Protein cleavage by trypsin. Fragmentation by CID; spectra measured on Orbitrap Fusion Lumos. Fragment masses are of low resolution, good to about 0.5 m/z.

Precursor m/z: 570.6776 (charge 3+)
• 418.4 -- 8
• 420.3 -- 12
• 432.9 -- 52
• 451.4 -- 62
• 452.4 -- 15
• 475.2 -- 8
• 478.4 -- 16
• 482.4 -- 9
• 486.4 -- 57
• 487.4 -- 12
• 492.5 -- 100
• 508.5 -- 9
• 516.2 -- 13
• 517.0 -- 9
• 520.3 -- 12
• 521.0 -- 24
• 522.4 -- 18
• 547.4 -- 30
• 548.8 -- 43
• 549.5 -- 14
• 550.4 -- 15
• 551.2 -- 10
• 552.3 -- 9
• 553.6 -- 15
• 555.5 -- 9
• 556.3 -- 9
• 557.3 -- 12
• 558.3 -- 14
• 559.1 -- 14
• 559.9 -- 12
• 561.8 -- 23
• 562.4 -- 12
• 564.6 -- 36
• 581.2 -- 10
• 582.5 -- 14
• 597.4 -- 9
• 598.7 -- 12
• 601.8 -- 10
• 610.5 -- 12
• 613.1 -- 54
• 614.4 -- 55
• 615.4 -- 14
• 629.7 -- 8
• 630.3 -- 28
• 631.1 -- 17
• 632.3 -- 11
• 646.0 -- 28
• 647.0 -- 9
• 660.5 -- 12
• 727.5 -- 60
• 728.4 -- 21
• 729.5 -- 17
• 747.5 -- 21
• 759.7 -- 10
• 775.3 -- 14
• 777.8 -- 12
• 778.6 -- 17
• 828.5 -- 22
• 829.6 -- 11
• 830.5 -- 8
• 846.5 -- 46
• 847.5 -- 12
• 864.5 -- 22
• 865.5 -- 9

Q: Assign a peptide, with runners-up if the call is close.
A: [TMTpro]-LELSVHLQPITR
Probability: 0.99

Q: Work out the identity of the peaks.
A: y4 at 486.4 | y5 at 614.4 | y6 at 727.5 | y7 at 864.5 | y7²⁺ at 432.9 | y8²⁺ at 482.4 | y10²⁺ at 582.5 | b1 at 418.4 | b2 at 547.4 | b3 at 660.5 | b4 at 747.5 | b5 at 846.5 | b6²⁺ at 492.5 | b7²⁺ at 548.8 | b8²⁺ at 613.1 | y5-NH3 at 597.4 | b5-H2O at 828.5 | p-H2O³⁺ at 564.6 | y4 isotope at 487.4 | y5 isotope at 615.4 | y6 isotope at 728.4 | b5-H2O isotope at 829.6 | b5 isotope at 847.5 | y7 isotope at 865.5